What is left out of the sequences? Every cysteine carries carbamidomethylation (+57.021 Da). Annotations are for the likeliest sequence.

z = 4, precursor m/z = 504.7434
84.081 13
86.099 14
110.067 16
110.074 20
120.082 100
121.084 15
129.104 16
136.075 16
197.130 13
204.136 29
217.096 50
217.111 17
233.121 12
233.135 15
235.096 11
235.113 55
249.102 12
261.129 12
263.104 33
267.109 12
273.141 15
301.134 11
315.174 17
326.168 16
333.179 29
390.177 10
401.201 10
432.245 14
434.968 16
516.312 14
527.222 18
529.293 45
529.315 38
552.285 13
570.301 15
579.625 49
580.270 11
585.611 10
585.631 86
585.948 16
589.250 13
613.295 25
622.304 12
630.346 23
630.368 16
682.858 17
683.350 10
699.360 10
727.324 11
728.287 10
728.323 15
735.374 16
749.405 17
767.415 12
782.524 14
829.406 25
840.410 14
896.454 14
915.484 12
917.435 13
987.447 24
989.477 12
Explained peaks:
ion	m/z
K-NH3 immonium	84.08
L/I immonium	86.10
H immonium	110.07
F immonium	120.08
F immonium 13C	121.08
y1-H2O	129.10
Y immonium	136.08
y2	204.14
b2	263.10
y3	333.18
y4	432.25
y5	529.29
y6	630.35
y12 2+	682.86
y7-H2O	749.41
y7	767.42
y8-H2O	896.45
First choice: FDPYEHEALFHTPVEGK
Confidence: secure, 99%
Calculated mass: 2014.9425 Da | Matched intensity: 34% | Bond coverage: 8 of 16 | Protein: GrpE protein homolog 1, mitochondrial (GRPEL1, Q9HAV7) | Protein positions: 170-186 | Organism: Homo sapiens | Observed mass: 2014.944 Da

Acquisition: The sample material stems from Homo sapiens. Deep one-shot shotgun proteome profiling of an adult human dermal fibroblast cell line using a two-meter monolithic silica C18 capillary column without prefractionation. Triplicate measurements were merged to build a customised protein database for a project on iPS cells. For digestion, trypsin was used. Analysis was carried out on TripleTOF 5600.